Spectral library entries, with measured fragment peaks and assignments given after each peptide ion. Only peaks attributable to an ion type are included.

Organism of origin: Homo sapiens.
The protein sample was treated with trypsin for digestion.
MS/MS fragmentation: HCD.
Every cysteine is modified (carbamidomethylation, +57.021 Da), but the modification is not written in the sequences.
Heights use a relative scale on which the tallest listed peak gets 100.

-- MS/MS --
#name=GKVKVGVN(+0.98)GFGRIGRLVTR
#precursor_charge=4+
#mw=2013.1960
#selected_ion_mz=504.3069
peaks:
112.0870/2 immonium R-NH3
120.0806/14 immonium F
129.1021/100 int. VG-CO
157.0972/2 int. VG
169.0970/4 b(2)-NH3
173.1285/1 int. VT-CO
175.1189/7 y(1)
185.1648/4 int. LV-CO
186.1233/33 b(2)
201.1238/1 int. VT
213.1592/2 int. LV
228.1702/9 int. KV
256.1651/6 int. VGV
257.1968/2 a(3)
267.1808/12 b(3)-H2O
285.1918/19 b(3)
314.1993/1 y(5)-NH3++
327.2404/2 int. VKV
384.2626/1 int. VKVG
407.7642/1 y(7)++
411.2502/48 y(11)+++
413.2858/1 b(4)
449.5922/16 y(12)+++
488.3195/2 y(4)
494.3495/1 b(5)-H2O
499.8031/2 prec-H2O++++
500.0539/2 prec-NH3++++
501.6219/32 y(14)+++
512.3557/1 b(5)
534.6448/43 y(15)+++
577.3429/37 y(16)+++
607.8547/7 y(11)-NH3++
610.3663/21 y(17)+++
616.3700/15 y(11)++
664.8801/2 y(12)-H2O++
665.3727/10 y(12)-NH3++
673.8853/8 y(12)++
714.9095/3 y(13)-NH3++
742.9302/3 y(14)-H2O++
751.9322/5 y(14)++
783.4719/3 b(8)
792.4661/4 y(15)-H2O++
792.9533/6 y(15)-NH3++
801.4647/5 y(15)++
801.9628/6 y(15)++ 13C
Probability: 99%

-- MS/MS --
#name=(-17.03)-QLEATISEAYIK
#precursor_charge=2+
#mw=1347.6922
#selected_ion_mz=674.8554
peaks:
102.0556/76 immonium E
129.1024/30 y(1)-H2O
130.0868/26 y(1)-NH3
136.0760/34 immonium Y
147.1129/50 y(1)
155.0818/6 int. AT-H2O
173.0929/21 int. AT
183.0767/21 int. EA-H2O
187.1441/18 int. TI-CO
197.1287/94 a(2)
201.0880/31 int. EA
201.1243/13 int. IS
215.1394/15 int. TI
217.0822/17 int. SE
225.1240/95 b(2)
235.1082/10 int. AY
242.1858/3 y(2)-H2O
260.1974/43 y(2)
284.1248/27 int. EAT-H2O
288.1196/58 int. SEA
302.1345/4 int. EAT
302.1705/3 int. TIS
326.1729/26 a(3)
330.1665/4 int. ISE
348.1909/4 int. AYI
354.1664/100 b(3)
364.1488/4 int. EAY
401.2034/11 int. ISEA
407.1954/4 b(4)-H2O
423.2583/24 y(3)
425.2030/16 b(4)
451.1826/33 int. SEAY
494.2998/29 y(4)
508.2407/65 b(5)-H2O
526.2510/19 b(5)
623.3386/12 y(5)
710.3737/78 y(6)
823.4615/33 y(7)
924.5054/25 y(8)
995.5419/4 y(9)
Probability: 99%